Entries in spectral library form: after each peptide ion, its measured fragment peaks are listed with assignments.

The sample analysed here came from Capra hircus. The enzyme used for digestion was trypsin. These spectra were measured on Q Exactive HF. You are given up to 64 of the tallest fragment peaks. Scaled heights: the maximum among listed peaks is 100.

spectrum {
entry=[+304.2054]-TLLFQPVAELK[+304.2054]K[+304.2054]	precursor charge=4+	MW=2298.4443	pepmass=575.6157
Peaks
101.07 | 30% [imm. Q]
102.06 | 11% [imm. E]
103.05 | 5%
110.07 | 5%
112.11 | 9%
139.09 | 9%
141.09 | 12%
143.11 | 9%
145.10 | 14%
147.11 | 23%
149.12 | 12%
163.11 | 5%
165.10 | 18%
169.13 | 40% [PV-CO internal]
183.15 | 38%
197.13 | 20% [PV internal]
201.09 | 5% [AE internal]
201.18 | 39%
203.18 | 27%
205.19 | 19%
211.14 | 29%
219.19 | 24%
221.19 | 21%
223.20 | 9%
227.42 | 17%
268.17 | 8%
274.69 | 17%
276.13 | 16% [FQ internal]
305.21 | 19% [intact tag]
314.68 | 5%
325.19 | 9% [QPV internal]
362.23 | 10%
388.24 | 26%
397.21 | 7% [PVAE internal]
406.26 | 36% [b1]
442.31 | 7% [y2++]
451.31 | 57% [y1]
461.30 | 6%
475.32 | 7%
491.35 | 15% [a2]
493.20 | 6%
498.85 | 12% [y3++]
501.33 | 24% [b2-H2O]
518.34 | 12%
519.34 | 100% [b2]
548.37 | 21%
563.37 | 10% [y4++]
579.41 | 7%
598.89 | 28% [y5++]
604.43 | 19% [a3]
631.42 | 10%
632.42 | 100% [b3]
648.43 | 7% [y6++]
692.49 | 6%
696.95 | 34% [y7++]
751.50 | 7% [a4]
752.47 | 7% [y8-NH3++]
779.49 | 25% [b4]
802.41 | 8%
892.57 | 13%
907.55 | 15% [b5]
998.53 | 10%
1088.70 | 20%
1145.59 | 5%
}
Reliability: 0.99

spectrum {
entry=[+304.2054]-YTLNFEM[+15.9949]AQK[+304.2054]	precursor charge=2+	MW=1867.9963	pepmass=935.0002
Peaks
101.07 | 14% [imm. Q]
102.12 | 9%
110.07 | 35%
127.09 | 11%
136.08 | 27% [imm. Y]
138.06 | 15%
139.09 | 22%
141.09 | 50%
141.10 | 22%
145.10 | 30%
147.11 | 100%
149.12 | 35%
157.10 | 14%
159.10 | 35%
163.11 | 13%
165.12 | 15%
171.25 | 12%
201.18 | 100%
203.18 | 100%
205.19 | 31%
219.19 | 46%
221.19 | 46%
223.20 | 29%
227.42 | 11%
304.23 | 17%
305.21 | 43% [intact tag]
376.25 | 27%
440.28 | 44% [a1]
451.31 | 67% [y1]
468.27 | 91% [b1]
472.26 | 11%
476.82 | 10%
489.33 | 10%
508.34 | 11%
525.30 | 13%
551.31 | 38% [b2-H2O]
562.35 | 20% [y2-NH3]
569.32 | 40% [b2]
579.37 | 13% [y2]
620.36 | 12%
650.41 | 31% [y3]
664.39 | 16% [b3-H2O]
682.40 | 28% [b3]
733.45 | 24% [y4-CH4SO]
796.45 | 58% [b4]
820.46 | 14%
821.46 | 20%
903.01 | 24%
915.52 | 30% [a5]
943.51 | 32% [b5]
950.55 | 12%
1072.55 | 30% [b6]
1123.60 | 13% [y7-CH4SO]
1155.62 | 14%
1226.62 | 16% [b8-CH4SO]
1500.80 | 34%
}
Reliability: 0.99

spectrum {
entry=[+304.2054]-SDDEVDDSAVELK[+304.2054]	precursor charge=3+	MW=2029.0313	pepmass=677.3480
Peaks
102.05 | 13% [imm. E]
110.07 | 11%
129.10 | 5%
139.09 | 11%
141.09 | 14%
143.10 | 7%
143.12 | 5% [AV-CO internal]
145.10 | 9%
147.11 | 20%
149.12 | 15%
157.10 | 5%
159.10 | 6%
163.11 | 6%
171.11 | 5% [AV internal]
175.12 | 5%
183.11 | 4%
185.06 | 8% [DS-H2O internal]
197.13 | 4%
201.12 | 10% [EV-CO internal]
201.18 | 24%
203.07 | 6% [DS internal]
203.18 | 28%
205.19 | 25%
215.10 | 7% [VD internal]
219.19 | 24%
221.19 | 25%
223.20 | 23%
229.12 | 16% [EV internal]
231.06 | 7%
282.08 | 5%
282.70 | 4% [y2++]
300.08 | 24%
305.21 | 14%
318.10 | 6%
330.13 | 4%
342.20 | 10% [VEL internal]
344.21 | 5%
376.17 | 6%
392.24 | 9% [b1]
402.71 | 4%
418.29 | 7%
425.71 | 4%
451.31 | 100% [y1]
487.32 | 8%
507.27 | 18% [b2]
550.33 | 4%
564.40 | 38% [y2]
578.32 | 10%
622.29 | 35% [b3]
675.43 | 9% [y3-H2O]
693.44 | 27% [y3]
723.34 | 8% [a4]
733.33 | 4% [b4-H2O]
750.34 | 8%
751.34 | 99% [b4]
792.51 | 9% [y4]
822.42 | 5%
850.41 | 37% [b5]
965.43 | 18% [b6]
1080.45 | 18% [b7]
1149.48 | 21% [b8-H2O]
1167.50 | 12% [b8]
1220.52 | 8% [b9-H2O]
1238.53 | 11% [b9]
}
Reliability: 0.99

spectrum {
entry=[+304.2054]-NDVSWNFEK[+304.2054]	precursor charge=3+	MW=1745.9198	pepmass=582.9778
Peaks
102.06 | 6% [imm. E]
110.07 | 8%
129.10 | 3%
130.07 | 33%
132.08 | 10%
136.08 | 7%
139.09 | 3%
141.09 | 8%
141.10 | 4%
143.11 | 5%
145.10 | 9%
147.11 | 14%
149.12 | 4%
153.11 | 13%
159.09 | 98% [imm. W]
163.11 | 4%
170.06 | 6%
187.09 | 9%
201.18 | 28%
202.18 | 3%
203.18 | 20%
205.19 | 8%
211.09 | 3%
215.12 | 4%
219.19 | 23%
221.19 | 17%
223.20 | 5%
227.41 | 3%
227.44 | 5%
234.12 | 6%
246.12 | 13% [SW-CO internal]
249.12 | 4%
274.12 | 5% [SW internal]
284.10 | 13%
301.13 | 4% [WN internal]
305.21 | 10% [intact tag]
344.17 | 4%
362.17 | 3%
386.15 | 5%
419.25 | 24% [b1]
450.31 | 5%
451.31 | 41% [y1]
517.25 | 4% [b2-NH3]
533.28 | 13%
534.28 | 100% [b2]
562.35 | 8% [y2-H2O]
564.35 | 3%
579.35 | 3%
580.36 | 18% [y2]
605.35 | 7% [a3]
632.35 | 3%
633.35 | 25% [b3]
692.38 | 4% [a4]
701.36 | 4%
702.37 | 31% [b4-H2O]
719.37 | 6%
720.38 | 28% [b4]
727.43 | 10% [y3]
824.44 | 4% [y4-NH3]
841.47 | 6% [y4]
878.46 | 4%
888.44 | 3% [b5-H2O]
992.52 | 3%
1020.50 | 9% [b6]
}
Reliability: 0.99

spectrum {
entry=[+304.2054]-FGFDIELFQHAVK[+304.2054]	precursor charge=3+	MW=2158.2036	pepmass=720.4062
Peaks
101.07 | 22% [imm. Q]
110.07 | 84% [imm. H]
110.70 | 7%
136.08 | 8%
139.09 | 8%
141.09 | 20%
141.10 | 14%
143.11 | 12%
145.10 | 43%
147.11 | 47%
159.10 | 17%
163.11 | 19%
165.12 | 14%
169.13 | 8%
171.33 | 10%
171.36 | 9%
197.13 | 9%
201.13 | 8%
201.18 | 100%
203.18 | 58%
205.19 | 17%
209.10 | 12%
217.05 | 7%
219.19 | 53%
221.20 | 44%
223.20 | 10%
227.43 | 22%
305.21 | 40%
376.25 | 7%
379.74 | 14% [y4++]
418.29 | 59%
425.24 | 8%
451.32 | 59% [y1]
483.32 | 36%
538.35 | 14%
540.36 | 20%
550.38 | 17% [y2]
590.88 | 13%
604.38 | 37%
614.42 | 12%
621.42 | 16% [y3]
625.91 | 8%
626.41 | 10%
639.90 | 33%
640.40 | 54%
652.39 | 20%
696.94 | 16%
758.48 | 10% [y4]
765.45 | 11%
771.40 | 45% [b4]
884.49 | 21% [b5]
966.32 | 11%
975.58 | 11%
1013.52 | 53% [b6]
1126.60 | 21% [b7]
}
Reliability: 0.99